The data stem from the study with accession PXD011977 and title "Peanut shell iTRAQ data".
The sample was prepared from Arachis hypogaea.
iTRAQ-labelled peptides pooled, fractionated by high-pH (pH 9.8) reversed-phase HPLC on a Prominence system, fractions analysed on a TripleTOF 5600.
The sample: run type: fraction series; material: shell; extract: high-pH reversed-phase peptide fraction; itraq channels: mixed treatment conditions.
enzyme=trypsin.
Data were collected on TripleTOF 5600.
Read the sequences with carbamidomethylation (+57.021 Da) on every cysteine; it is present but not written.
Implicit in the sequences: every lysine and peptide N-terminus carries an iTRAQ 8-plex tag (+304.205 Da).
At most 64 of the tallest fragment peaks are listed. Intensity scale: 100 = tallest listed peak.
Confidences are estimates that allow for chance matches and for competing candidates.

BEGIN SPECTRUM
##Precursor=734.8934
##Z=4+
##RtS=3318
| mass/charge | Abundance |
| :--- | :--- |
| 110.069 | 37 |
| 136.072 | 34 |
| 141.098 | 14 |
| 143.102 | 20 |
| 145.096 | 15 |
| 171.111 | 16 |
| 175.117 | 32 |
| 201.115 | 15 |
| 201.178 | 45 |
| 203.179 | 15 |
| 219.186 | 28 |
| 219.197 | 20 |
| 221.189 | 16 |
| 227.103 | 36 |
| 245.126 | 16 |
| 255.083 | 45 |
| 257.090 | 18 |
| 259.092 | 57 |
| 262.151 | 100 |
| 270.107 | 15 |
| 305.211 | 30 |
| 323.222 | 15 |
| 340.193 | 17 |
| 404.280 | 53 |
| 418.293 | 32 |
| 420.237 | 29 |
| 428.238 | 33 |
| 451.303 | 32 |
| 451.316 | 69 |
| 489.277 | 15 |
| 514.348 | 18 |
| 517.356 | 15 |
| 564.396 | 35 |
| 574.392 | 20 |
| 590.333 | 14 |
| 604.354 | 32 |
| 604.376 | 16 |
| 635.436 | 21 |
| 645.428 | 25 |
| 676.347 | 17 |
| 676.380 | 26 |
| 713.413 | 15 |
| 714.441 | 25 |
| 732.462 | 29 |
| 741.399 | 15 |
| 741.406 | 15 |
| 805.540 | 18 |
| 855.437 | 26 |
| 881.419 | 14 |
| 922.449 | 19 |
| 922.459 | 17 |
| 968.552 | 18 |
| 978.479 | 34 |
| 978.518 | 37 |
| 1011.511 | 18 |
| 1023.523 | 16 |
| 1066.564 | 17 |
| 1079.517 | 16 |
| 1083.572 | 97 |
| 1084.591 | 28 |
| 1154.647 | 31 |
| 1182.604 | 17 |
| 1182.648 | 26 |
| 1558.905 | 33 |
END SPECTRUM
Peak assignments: 270.107 int. GPD | 305.211 intact tag | 404.280 b1 | 451.303 y6-17^2 | 451.316 y1 | 517.356 b2 | 564.396 y2 | 574.392 b3 | 635.436 y3 | 645.428 b4 | 714.441 b5-18 | 732.462 b5 | 805.540 y5 | 1023.523 b7
Candidates:
1. VLGASMCGPDAPEIMQGIAVALK, 90%
Modifications: only the fixed ones
Theoretical neutral mass: 2935.5795 Da
Mass error: -11.9 ppm
Observed mass: 2935.544 Da
Stretches of unproven order: M6-C7, G8-I18, A19-V20